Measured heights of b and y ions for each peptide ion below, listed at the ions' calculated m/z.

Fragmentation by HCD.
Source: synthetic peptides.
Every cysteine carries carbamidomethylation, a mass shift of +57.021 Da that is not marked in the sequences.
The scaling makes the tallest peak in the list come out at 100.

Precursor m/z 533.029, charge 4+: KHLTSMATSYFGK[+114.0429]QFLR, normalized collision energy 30
<peaks>
127.087	3 b3+++
175.119	47 y1
240.650	3 b4++
266.161	12 b2
284.166	9 b5++
288.203	29 y2
337.191	4 y7+++
349.686	11 b6++
379.245	7 b3
385.205	11 b7++
403.238	17 y5++
431.748	17 y6++
435.271	61 y3
435.729	6 b8++
479.245	3 b9++
480.293	5 b4
505.283	68 y7++
563.330	75 y4
567.325	23 b5
586.814	35 y8++
630.330	33 y9++
634.311	5 b11++
662.821	5 b12++
680.854	45 y10++
698.365	34 b6
716.373	23 y11++
769.403	26 b7
805.468	28 y5
862.489	100 y6
870.450	5 b8
957.482	8 b9
1009.558	59 y7
1120.546	5 b10
1172.621	11 y8
1259.653	5 y9
</peaks>

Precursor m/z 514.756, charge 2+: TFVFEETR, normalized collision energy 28
<peaks>
175.119	2 y1
249.123	71 b2
276.167	8 y2
341.164	2 y5++
348.192	11 b3
390.698	4 y6++
405.209	7 y3
464.232	1 y7++
534.252	20 y4
681.320	82 y5
780.389	100 y6
927.457	3 y7
</peaks>

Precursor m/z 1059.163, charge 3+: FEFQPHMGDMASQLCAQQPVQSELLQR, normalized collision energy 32
<peaks>
175.119	9 y1
277.118	13 b2
303.178	6 y2
416.262	8 y3
424.187	3 b3
529.346	7 y4
535.304	4 y9++
552.245	3 b4
658.388	4 y5
745.420	17 y6
753.811	4 b13++
786.357	3 b6
810.353	3 b14++
873.479	16 y7
917.397	5 b7
925.887	2 b16++
972.547	6 y8
1069.600	100 y9
1089.446	4 b9
1197.659	17 y10
1220.486	4 b10
1291.523	7 b11
1325.717	9 y11
1378.555	3 b12
1396.754	9 y12
1506.614	6 b13
1556.785	8 y13
1619.698	6 b14
1669.869	2 y14
</peaks>

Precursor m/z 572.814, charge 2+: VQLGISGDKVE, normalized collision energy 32
<peaks>
148.060	7 y1
228.134	100 b2
247.129	4 y2
341.218	9 b3
375.224	14 y3
398.240	9 b4
459.251	4 y9++
490.251	4 y4
511.324	3 b5
547.272	13 y5
634.304	40 y6
747.388	8 y7
804.410	46 y8
898.499	2 b9
917.494	64 y9
997.568	2 b10
1045.552	2 y10
</peaks>

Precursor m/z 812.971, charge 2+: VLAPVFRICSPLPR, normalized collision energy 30
<peaks>
175.119	55 y1
213.160	100 b2
272.172	39 y2
284.197	29 b3
482.309	23 y4
569.341	23 y5
671.377	68 y11++
706.895	29 y12++
729.371	32 y6
763.437	10 y13++
783.488	13 b7
842.455	45 y7
1056.602	12 b9
1143.634	16 b10
1353.771	70 b12
</peaks>

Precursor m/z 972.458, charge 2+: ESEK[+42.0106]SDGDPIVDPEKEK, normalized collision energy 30
<peaks>
147.113	2 y1
217.082	1 b2
276.155	4 y2
404.250	9 y3
516.230	10 b4
527.793	1 y9++
533.293	3 y4
603.262	4 b5
613.817	2 y11++
630.346	100 y5
714.846	3 y13++
718.289	5 b6
745.373	31 y6
799.899	9 y14++
844.441	13 y7
864.420	5 y15++
890.337	17 b8
907.936	3 y16++
957.525	2 y8
1054.578	82 y9
1100.474	4 b10
1169.605	4 y10
1199.543	3 b11
1226.626	18 y11
1314.570	4 b12
1341.653	12 y12
1428.685	23 y13
1598.791	1 y14
</peaks>

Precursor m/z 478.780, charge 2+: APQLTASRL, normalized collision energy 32
<peaks>
169.097	18 b2
274.164	3 y5++
288.203	2 y2
297.156	11 b3
375.235	11 y3
394.735	2 y7++
410.240	5 b4
443.261	62 y8++
446.272	25 y4
511.287	1 b5
547.320	96 y5
660.404	100 y6
788.462	73 y7
885.515	4 y8
</peaks>

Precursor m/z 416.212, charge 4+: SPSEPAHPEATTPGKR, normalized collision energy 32
<peaks>
175.119	16 y1
185.092	27 b2
229.148	55 y4++
272.124	3 b3
279.672	3 y5++
303.214	4 y2
319.510	12 y9+++
360.235	34 y3
365.196	3 y10+++
365.714	3 y7++
401.167	4 b4
421.226	14 y12+++
430.235	2 y8++
457.288	100 y4
466.709	4 b9++
478.762	27 y9++
502.228	4 b10++
525.602	2 y15+++
547.291	15 y10++
558.336	8 y5
569.257	2 b6
582.810	3 y11++
631.336	43 y12++
659.383	8 y6
695.857	1 y13++
706.315	2 b7
730.421	15 y7
739.373	3 y14++
859.463	7 y8
956.516	36 y9
</peaks>